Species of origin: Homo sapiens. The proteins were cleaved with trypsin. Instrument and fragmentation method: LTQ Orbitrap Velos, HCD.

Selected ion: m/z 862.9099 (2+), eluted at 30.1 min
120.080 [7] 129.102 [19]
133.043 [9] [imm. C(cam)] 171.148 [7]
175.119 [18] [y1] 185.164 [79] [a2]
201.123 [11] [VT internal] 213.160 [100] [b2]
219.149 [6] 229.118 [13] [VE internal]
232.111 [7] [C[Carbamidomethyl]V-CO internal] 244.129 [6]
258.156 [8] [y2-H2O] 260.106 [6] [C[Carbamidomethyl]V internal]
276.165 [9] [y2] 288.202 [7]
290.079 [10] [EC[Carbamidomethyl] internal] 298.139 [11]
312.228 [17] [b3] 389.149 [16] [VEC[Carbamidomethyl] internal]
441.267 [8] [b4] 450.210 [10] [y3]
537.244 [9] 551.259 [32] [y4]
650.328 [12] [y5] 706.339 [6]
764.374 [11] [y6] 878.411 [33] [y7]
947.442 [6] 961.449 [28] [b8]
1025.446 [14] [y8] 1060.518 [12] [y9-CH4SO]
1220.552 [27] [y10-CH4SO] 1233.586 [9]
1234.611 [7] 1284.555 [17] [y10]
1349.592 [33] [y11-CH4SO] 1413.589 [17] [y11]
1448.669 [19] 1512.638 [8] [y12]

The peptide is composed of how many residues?
It contains 14 residues.

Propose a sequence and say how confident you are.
{"LVVEC[Carbamidomethyl]VM[Oxidation]NNVTC[Propionamide]TR": "90%"}